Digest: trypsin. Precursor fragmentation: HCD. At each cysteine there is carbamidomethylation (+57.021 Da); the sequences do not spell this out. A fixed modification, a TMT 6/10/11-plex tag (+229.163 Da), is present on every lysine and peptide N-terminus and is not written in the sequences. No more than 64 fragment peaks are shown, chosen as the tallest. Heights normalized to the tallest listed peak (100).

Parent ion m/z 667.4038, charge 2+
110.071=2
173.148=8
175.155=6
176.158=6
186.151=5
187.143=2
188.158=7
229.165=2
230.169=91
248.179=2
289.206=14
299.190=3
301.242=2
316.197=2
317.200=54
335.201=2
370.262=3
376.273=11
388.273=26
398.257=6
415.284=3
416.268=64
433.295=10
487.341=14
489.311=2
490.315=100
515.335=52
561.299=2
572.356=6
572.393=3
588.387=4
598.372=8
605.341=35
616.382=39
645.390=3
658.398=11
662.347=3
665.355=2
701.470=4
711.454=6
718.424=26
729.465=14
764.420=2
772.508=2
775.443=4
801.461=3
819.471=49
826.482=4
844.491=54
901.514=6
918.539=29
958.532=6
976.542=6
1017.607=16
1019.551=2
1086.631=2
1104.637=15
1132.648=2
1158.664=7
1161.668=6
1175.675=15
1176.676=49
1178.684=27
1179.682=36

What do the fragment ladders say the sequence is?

Converting the precursor at m/z 667.4038 (2+) to neutral mass gives 1332.793 Da.

y series from the C-terminal end, starting value H2O + H+ (19.018):
y1 376.273: +357.255 = K(+229.16)
y2 433.295: +57.022 = G
y3 490.315: +57.020 = G
y4 605.341: +115.026 = D
y5 718.424: +113.083 = L/I
y6 819.471: +101.047 = T
y7 918.539: +99.068 = V
y8 1017.607: +99.068 = V
The whole peptide (MH+) lies 316.19 above the last y ion, matching S with the terminal +229.16

For the b series, read from the N-terminus and start from a proton (1.007):
b1 317.200: +316.193 = S with the terminal +229.16
b2 416.268: +99.068 = V
b3 515.335: +99.067 = V
b4 616.382: +101.047 = T
b5 729.465: +113.083 = L/I
b6 844.491: +115.026 = D
b7 901.514: +57.023 = G
b8 958.532: +57.018 = G
Delta (MH+ - H2O - last b): 357.26 = K(+229.16)

With a calculated mass of 1332.802 Da, SVVTLDGGK is the matched peptide. Note that the steps do not separate L from I.

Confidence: 0.99
Fragment ions: y3 at 490.32, tag ion at 230.17, b2 at 416.27, b6 at 844.49, b1 at 317.20, b3 at 515.34, y6 at 819.47, b4 at 616.38, y4 at 605.34, y7 at 918.54, y5 at 718.42, a2 at 388.27, y8 at 1017.61, b5 at 729.47, a3 at 487.34, a1 at 289.21, y1 at 376.27, precursor-H2O++ at 658.40, y2 at 433.30, b4-H2O at 598.37, b2-H2O at 398.26, b8 at 958.53, b7 at 901.51, b5-H2O at 711.45, a5 at 701.47, a4 at 588.39, b6-H2O at 826.48, y6-H2O at 801.46, y2-H2O at 415.28